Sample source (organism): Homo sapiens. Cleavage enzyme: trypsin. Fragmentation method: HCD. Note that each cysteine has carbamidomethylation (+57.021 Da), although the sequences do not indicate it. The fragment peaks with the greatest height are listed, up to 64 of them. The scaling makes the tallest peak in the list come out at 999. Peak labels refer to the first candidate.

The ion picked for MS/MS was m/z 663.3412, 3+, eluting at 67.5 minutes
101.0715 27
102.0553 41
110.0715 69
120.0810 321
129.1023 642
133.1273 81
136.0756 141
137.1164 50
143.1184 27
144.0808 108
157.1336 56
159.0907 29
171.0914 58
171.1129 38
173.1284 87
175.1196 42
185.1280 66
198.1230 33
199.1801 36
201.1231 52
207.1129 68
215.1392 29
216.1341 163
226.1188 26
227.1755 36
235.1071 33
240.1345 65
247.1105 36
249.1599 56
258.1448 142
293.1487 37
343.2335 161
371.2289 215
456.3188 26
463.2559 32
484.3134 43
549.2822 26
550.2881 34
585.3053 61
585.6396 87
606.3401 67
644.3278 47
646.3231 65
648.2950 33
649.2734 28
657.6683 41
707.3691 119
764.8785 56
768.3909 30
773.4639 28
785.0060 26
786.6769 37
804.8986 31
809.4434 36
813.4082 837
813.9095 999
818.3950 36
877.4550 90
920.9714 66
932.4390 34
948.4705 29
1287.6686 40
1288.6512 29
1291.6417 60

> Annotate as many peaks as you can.
y1 +R (175.12), y4 +LCT (549.28), y9++ (606.34), y11++ +SD (707.37), y12++ +D (764.88), y13++ +P (813.41), y14++ +K (877.46), y14+++ (585.31), y15++ +S (920.97), b2 +FS (235.11), y13-NH3++ (804.90), b13-NH3++ (768.39), a2 (207.11), p-NH3+++ (657.67), immonium F (120.08), y14+++ isotope (585.64), y13++ isotope (813.91)

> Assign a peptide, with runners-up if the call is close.
FSKPDSDRFVFLLCTR - 0.99